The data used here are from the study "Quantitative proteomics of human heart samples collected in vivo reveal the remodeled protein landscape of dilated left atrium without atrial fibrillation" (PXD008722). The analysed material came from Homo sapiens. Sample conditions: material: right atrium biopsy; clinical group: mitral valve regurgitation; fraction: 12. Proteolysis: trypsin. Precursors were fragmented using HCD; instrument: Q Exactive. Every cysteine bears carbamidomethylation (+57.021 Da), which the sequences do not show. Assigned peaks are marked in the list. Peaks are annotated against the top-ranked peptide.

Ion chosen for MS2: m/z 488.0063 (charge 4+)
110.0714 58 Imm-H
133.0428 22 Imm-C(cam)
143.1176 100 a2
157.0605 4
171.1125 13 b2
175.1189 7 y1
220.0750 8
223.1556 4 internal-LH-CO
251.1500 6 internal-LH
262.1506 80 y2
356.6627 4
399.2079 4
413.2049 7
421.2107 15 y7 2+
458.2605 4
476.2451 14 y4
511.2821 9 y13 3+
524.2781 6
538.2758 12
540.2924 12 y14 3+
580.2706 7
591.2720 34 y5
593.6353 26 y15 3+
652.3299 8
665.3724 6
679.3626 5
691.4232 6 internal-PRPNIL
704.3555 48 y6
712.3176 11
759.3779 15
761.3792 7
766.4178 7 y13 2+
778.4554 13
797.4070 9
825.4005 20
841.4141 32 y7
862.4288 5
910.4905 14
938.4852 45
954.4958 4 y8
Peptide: GLCSPRPNILHLDVDSR
Confidence in the match: 99%
Elemental formula: C82H137N27O26S | Precursor error: +0.6 ppm | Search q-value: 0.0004 | Protein match: Integrin alpha-7 (ITGA7, Q13683) | Position in protein: 937-953 | Protein's organism: Homo sapiens | Precursor neutral mass: 1947.996 Da